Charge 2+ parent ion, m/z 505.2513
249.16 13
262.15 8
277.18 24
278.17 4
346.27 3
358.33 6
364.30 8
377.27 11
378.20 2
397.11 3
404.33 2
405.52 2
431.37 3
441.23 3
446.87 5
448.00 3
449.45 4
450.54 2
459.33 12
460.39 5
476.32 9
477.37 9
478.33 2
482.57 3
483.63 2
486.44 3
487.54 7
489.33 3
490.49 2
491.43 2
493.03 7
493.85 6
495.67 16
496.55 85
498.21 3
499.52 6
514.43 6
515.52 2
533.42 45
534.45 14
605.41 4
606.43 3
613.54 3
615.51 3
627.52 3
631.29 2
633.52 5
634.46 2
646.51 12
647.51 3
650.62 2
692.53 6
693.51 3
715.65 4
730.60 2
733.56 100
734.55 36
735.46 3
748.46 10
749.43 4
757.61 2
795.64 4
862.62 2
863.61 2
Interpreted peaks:
- y3 +DSR, 377.27
- y4 +V, 476.32
- y5 +G, 533.42
- y6 +L, 646.51
- y7 +S, 733.56
- y8 +E, 862.62
- b2 +FE, 277.18
- b3 +S, 364.30
- b4 +L, 477.37
- b6 +GV, 633.52
- b7 +D, 748.46
- b3-H2O, 346.27
- b6-H2O, 615.51
- a2, 249.16
- b4-H2O or y4-NH3, 459.33
- p-H2O^2, 496.55
- y3 iso1, 378.20
- b4 iso1, 478.33
- b6 iso1, 634.46
- y6 iso1, 647.51
- y7 iso1, 734.55
- b7 iso1, 749.43
Call: FESLGVDSR (high, 99%)
Theoretical neutral mass: 1008.4876 Da; Precursor error: +0.4 ppm; Bond coverage: 7 of 8; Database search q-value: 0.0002; Organism: Selaginella moellendorffii; Residues the ladder does not order: S8-R9

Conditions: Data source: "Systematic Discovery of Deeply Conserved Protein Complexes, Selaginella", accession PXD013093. Sample from Selaginella moellendorffii. Sample details: run type: fraction series; material: green tissue; extract: native protein extract, size exclusion chromatography; fraction: SEC fraction 05. Proteolysis was carried out with trypsin. Spectra were acquired on Orbitrap Fusion Lumos. The fragment scans are low resolution (about ±0.5 m/z).